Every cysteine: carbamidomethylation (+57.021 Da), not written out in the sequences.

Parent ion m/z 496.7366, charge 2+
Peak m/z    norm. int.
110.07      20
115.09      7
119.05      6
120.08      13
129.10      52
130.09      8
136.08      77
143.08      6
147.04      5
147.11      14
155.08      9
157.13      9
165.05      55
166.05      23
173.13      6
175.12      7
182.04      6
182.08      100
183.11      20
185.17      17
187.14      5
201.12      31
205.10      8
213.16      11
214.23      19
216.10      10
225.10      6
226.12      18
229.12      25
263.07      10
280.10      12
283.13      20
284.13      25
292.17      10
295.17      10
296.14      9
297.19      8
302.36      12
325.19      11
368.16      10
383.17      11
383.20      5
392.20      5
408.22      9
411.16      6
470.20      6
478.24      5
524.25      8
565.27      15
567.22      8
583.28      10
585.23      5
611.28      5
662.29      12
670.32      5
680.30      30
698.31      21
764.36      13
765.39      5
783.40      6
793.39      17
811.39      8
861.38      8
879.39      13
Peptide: LDTGHSSLY
Chance of being right: 99%
Not ruled out: none close
Molecular formula: C43H65N11O16 | Precursor error: -2.4 ppm | Explained intensity: 45% | Taxon: Legionella pneumophila | Cleavage: one end was not made by the enzyme | Residues whose order the peaks leave open: T3-H5
Annotation: 182.08 is y1+; 136.08 is Y immonium; 201.12 is a2+; 680.30 is b7-H2O+; 229.12 is b2+; 698.31 is b7+; 110.07 is H immonium; 793.39 is b8-H2O+; 764.36 is y7+; 879.39 is y8+; 383.17 is internal TGHS; 295.17 is y2+; 583.28 is a6+; 296.14 is internal TGH; 811.39 is b8+; 861.38 is y8-H2O+; 524.25 is b5+; 411.16 is internal DTGH; 783.40 is a8+; 611.28 is b6+; 670.32 is a7+

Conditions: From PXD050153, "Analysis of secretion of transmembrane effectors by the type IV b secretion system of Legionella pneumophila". The sample originates from Legionella pneumophila. Digested with trypsin. MS instrument: Q Exactive | fragmentation: HCD.